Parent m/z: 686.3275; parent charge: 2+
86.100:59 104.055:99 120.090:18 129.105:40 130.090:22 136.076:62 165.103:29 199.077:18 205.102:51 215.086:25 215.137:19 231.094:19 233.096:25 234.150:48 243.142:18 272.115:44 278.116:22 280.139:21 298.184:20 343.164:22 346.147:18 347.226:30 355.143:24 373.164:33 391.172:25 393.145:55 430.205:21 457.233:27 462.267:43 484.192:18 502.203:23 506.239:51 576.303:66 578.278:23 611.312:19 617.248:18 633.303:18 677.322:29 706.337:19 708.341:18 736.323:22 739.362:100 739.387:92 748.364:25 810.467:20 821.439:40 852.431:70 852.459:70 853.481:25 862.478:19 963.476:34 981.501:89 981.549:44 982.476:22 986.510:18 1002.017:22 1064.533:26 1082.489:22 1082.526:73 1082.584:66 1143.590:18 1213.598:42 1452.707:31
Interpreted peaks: 234.150 is y(2) +SK, 347.226 is y(3) +L, 462.267 is y(4) +D, 576.303 is y(5) +N, 739.362 is y(6) +Y, 852.459 is y(7) +I, 981.501 is y(8) +E, 1082.526 is y(9) +T, 1213.598 is y(10) +M, 391.172 is b(4), 633.303 is b(6) +EI, 129.105 is y(1)-H2O, 130.090 is y(1)-NH3, 963.476 is y(8)-H2O, 1064.533 is y(9)-H2O, 272.115 is b(3)-H2O, 373.164 is b(4)-H2O, 502.203 is b(5)-H2O, 677.322 is prec-H2O²⁺, 343.164 is NDL internal, 393.145 is YND internal, 86.100 is immonium L/I, 104.055 is immonium M, 136.076 is immonium Y
Likeliest peptide: GTMTEIYNDLSK [high, 99%]
Calculated mass: 1370.6388 Da; Precursor mass error: +1.2 ppm; Matched intensity: 51%; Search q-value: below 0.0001; Taxon: Homo sapiens; Order not shown by the fragments: G1-T2, S11-K12

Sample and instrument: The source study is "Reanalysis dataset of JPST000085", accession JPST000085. Organism of origin: Homo sapiens. Conditions of this sample: strain: 585A1 induced pluripotent stem cell line; material: cells. Enzyme: trypsin. The experiment used TripleTOF 5600 as its mass spectrometer.